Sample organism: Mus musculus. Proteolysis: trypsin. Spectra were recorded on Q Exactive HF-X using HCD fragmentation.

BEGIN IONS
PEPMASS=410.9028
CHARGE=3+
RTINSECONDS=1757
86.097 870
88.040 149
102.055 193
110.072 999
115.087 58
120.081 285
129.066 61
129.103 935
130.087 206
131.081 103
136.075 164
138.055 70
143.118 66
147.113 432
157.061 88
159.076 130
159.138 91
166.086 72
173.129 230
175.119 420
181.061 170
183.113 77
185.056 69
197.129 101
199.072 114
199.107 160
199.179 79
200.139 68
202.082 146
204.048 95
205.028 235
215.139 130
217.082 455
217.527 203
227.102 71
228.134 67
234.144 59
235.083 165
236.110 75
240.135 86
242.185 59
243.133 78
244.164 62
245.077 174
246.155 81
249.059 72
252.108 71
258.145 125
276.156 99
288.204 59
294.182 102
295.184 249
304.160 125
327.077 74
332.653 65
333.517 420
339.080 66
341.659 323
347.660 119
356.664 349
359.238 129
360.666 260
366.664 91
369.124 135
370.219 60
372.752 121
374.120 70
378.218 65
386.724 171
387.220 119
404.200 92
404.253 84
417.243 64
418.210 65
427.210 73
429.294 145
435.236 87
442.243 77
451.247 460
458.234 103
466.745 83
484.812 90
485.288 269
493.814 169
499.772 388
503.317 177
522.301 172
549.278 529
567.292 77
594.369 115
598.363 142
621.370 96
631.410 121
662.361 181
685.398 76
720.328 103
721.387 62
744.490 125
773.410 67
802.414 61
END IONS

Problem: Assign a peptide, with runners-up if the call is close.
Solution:
* DEELLKVKEK (99%)

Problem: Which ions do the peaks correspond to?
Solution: 86.097 -> immonium L/I, 88.040 -> a1, 102.055 -> immonium E, 129.103 -> y1-H2O, 130.087 -> y1-NH3, 147.113 -> y1, 217.082 -> a2, 245.077 -> b2, 258.145 -> y2-H2O, 276.156 -> y2, 372.752 -> y6²⁺, 374.120 -> b3, 387.220 -> y3-NH3, 404.253 -> y3, 429.294 -> y7²⁺, 484.812 -> y8-H2O²⁺, 493.814 -> y8²⁺, 503.317 -> y4, 631.410 -> y5, 744.490 -> y6

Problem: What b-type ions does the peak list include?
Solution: b2 and b3.